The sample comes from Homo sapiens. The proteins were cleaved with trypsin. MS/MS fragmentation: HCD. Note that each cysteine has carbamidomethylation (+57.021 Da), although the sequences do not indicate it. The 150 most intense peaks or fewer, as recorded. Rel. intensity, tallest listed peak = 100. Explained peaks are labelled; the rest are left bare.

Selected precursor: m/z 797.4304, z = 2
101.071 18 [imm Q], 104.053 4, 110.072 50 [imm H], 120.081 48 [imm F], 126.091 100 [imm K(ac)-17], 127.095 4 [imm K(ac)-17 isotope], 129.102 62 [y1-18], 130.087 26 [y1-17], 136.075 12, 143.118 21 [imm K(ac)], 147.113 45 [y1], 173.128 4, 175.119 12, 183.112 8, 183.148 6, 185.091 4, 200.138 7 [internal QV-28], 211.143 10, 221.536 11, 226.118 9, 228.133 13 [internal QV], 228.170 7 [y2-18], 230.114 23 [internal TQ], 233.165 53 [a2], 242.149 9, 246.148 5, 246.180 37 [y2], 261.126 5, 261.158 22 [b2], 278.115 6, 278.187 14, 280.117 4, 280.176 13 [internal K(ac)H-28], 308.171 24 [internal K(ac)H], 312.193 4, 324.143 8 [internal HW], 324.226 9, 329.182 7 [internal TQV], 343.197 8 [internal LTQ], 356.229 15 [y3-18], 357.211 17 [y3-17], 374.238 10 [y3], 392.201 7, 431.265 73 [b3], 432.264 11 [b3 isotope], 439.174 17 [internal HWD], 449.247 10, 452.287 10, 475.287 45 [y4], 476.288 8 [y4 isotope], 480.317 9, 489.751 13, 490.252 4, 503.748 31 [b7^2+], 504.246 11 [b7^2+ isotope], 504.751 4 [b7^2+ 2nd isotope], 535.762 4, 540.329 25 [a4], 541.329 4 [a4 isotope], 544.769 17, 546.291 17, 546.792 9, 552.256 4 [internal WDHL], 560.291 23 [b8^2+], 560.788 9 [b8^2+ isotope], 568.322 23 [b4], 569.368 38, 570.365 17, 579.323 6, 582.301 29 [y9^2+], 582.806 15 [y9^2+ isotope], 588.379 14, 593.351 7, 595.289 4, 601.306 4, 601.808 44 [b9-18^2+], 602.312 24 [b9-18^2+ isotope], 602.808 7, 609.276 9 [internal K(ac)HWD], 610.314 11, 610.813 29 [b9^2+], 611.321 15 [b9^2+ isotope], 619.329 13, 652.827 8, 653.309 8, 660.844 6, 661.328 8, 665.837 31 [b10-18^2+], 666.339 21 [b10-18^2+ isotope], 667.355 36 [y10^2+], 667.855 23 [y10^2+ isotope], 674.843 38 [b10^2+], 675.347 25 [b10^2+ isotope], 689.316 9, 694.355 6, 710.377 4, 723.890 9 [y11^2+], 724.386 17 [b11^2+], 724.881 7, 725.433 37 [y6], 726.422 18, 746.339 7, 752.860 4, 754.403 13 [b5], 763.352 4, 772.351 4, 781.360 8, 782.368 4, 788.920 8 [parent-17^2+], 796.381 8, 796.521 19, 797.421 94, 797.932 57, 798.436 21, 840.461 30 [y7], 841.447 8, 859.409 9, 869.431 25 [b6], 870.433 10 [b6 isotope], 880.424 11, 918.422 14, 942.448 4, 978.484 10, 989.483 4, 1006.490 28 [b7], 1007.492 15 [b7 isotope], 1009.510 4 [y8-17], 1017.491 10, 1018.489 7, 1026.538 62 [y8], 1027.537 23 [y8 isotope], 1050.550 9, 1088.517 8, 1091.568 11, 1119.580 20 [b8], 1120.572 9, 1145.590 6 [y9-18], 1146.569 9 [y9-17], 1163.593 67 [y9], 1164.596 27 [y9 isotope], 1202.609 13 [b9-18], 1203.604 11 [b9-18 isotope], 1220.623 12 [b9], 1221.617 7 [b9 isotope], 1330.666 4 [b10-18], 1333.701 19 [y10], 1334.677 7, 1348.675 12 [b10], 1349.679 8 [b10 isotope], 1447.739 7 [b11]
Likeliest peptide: FLK(ac)HWDHLTQVK - firm
Formula: C76H112N20O18
Calculated mass: 1592.8463 Da
Explained intensity: 69%
Protein: Enoyl-CoA hydratase, mitochondrial (ECHS1, P30084)
Taxon: Homo sapiens
Observed mass: 1592.846 Da
Residues whose order the peaks leave open: none